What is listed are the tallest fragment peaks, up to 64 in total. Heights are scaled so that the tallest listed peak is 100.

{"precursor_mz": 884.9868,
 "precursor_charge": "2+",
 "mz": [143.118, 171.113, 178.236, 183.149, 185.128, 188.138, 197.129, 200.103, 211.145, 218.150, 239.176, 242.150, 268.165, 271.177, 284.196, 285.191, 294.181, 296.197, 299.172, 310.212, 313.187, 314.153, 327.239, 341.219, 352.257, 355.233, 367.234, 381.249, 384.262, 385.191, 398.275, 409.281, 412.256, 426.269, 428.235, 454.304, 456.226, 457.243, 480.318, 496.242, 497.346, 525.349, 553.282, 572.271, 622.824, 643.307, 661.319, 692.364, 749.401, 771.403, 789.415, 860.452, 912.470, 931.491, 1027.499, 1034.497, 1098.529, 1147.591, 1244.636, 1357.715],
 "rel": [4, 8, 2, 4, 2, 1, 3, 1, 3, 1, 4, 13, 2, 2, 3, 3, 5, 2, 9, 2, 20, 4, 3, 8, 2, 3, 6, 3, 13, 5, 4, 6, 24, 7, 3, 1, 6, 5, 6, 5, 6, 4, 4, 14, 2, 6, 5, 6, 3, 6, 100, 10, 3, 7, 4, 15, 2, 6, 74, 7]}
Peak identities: y(2) +AK = 218.150, y(4) +YD = 496.242, y(6) +PV = 692.364, y(7) +P = 789.415, y(8) +A = 860.452, y(9) +A = 931.491, y(10) +C = 1034.497, y(11) +L = 1147.591, y(12) +P = 1244.636, y(12)++ = 622.824, y(13) +L = 1357.715, b(2) +AV = 171.113, b(3) +L = 284.196, b(4) +G = 341.219, b(5) +A = 412.256, y(7)-H2O = 771.403, y(9)-H2O++ = 457.243, a(2) = 143.118, a(5) = 384.262, LP-CO internal = 183.149, AL internal = 185.128, PV internal = 197.129, LP internal = 211.145, LGA internal = 242.150, PPV internal = 294.181, PLC internal = 314.153, LGAL internal = 355.233, PLCA internal = 385.191, PLCAA internal = 456.226, PLCAAP internal = 553.282, PPVYD internal = 572.271, PPVYDA internal = 643.307
Hits:
1) AVLGALPLCAAPPVYDAK | 0.99
Modified residues: none; Calculated mass: 1767.9593 Da; Precursor neutral mass: 1767.959 Da

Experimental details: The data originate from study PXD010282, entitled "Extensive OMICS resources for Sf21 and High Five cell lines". Species listed for the study: Spodoptera frugiperda and Trichoplusia ni. Sample details: strain: High Five; material: cells; extract: tryptic peptides, high pH reversed-phase prefractionated; method: MaxQuant Andromeda peak list, HCD FTMS. Cleaved with trypsin. These are deconvoluted peaks, so an ion of higher charge, the precursor included, can appear at its 1+ m/z.